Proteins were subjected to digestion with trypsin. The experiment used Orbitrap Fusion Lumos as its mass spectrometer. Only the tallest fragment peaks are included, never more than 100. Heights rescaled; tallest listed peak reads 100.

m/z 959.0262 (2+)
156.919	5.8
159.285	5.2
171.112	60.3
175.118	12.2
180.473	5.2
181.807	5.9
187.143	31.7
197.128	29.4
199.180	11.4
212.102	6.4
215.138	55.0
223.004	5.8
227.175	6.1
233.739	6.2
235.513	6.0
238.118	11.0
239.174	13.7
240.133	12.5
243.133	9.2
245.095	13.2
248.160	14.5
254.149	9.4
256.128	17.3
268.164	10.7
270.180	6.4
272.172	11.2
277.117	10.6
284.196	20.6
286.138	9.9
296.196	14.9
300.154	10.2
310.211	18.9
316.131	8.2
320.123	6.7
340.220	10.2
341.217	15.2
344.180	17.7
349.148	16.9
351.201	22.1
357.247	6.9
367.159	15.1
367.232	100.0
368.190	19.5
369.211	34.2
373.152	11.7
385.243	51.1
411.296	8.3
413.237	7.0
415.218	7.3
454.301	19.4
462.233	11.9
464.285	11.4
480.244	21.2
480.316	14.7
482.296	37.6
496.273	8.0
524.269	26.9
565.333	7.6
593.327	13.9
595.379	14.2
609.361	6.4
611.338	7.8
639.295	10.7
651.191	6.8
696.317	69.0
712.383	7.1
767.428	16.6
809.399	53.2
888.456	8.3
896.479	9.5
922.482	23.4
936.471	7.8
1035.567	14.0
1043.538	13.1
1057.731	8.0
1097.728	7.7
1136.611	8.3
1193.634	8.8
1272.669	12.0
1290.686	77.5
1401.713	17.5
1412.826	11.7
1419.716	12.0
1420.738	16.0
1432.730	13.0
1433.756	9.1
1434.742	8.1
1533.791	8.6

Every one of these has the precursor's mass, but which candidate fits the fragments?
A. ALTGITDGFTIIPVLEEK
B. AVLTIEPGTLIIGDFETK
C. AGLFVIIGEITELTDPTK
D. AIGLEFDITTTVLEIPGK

Candidate B, AVLTIEPGTLIIGDFETK. For the b and y ions, the match counts are 0 for A, 13 for B, 1 for C and 0 for D.

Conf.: 99%
Labelled peaks: 171.112 = b2, 187.143 = internal LT-CO, 197.128 = internal LT-H2O, 199.180 = internal LI-CO, 215.138 = internal LT, 227.175 = internal LI, 238.118 = internal PGT-H2O, 243.133 = internal IE, 248.160 = y2, 256.128 = internal PGT, 277.117 = internal FE, 284.196 = b3, 286.138 = internal IGD, 320.123 = internal GDF, 344.180 = internal TIE, 357.247 = a4, 367.232 = b4-H2O, 369.211 = internal PGTL, 385.243 = b4, 480.316 = b5-H2O, 482.296 = internal PGTLI, 524.269 = y4, 595.379 = internal PGTLII, 609.361 = b6-H2O, 639.295 = y5, 696.317 = y6, 809.399 = y7, 922.482 = y8, 1035.567 = y9, 1136.611 = y10, 1193.634 = y11, 1272.669 = y12-H2O, 1290.686 = y12, 1401.713 = y13-H2O